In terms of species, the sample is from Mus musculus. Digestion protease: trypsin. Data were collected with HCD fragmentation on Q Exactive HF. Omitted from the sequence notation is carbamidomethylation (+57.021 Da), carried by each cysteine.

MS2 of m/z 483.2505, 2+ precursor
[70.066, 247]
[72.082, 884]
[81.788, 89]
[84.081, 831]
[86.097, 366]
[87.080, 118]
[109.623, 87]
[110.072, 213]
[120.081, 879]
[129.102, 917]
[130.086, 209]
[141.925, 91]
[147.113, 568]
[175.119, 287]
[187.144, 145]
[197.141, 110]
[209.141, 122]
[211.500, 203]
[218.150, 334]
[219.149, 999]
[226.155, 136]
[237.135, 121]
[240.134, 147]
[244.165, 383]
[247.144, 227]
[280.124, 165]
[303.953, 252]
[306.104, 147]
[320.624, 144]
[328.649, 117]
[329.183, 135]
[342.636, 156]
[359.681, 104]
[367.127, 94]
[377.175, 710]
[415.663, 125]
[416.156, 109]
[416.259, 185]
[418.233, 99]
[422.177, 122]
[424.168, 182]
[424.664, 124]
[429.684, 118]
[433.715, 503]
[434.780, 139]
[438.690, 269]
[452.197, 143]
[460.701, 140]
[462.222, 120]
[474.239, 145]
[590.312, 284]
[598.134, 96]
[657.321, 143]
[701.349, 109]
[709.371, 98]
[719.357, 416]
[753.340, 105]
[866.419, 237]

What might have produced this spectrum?
* VFEKDEAK: 0.99

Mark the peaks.
72.082 is imm(V), 84.081 is imm(K-NH3), 120.081 is imm(F), 129.102 is y1-H2O, 130.086 is y1-NH3, 147.113 is y1, 218.150 is y2, 219.149 is a2, 247.144 is b2, 329.183 is y3-H2O, 433.715 is y7++, 462.222 is y4, 474.239 is p-H2O++, 590.312 is y5, 701.349 is y6-H2O, 719.357 is y6, 866.419 is y7

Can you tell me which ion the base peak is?
At m/z 219.149: a2, corresponding to the first 2 residues (VF), charge 1+, minus CO.

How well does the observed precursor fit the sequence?
theoretical_mz=483.2506; error=-0.1 ppm.

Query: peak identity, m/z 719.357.
The peak at m/z 719.357 is assigned to y6, which represents the last 6 residues (EKDEAK), charge 1+.

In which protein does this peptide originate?
Titin (Ttn, A2ASS6), residues 13640 to 13647.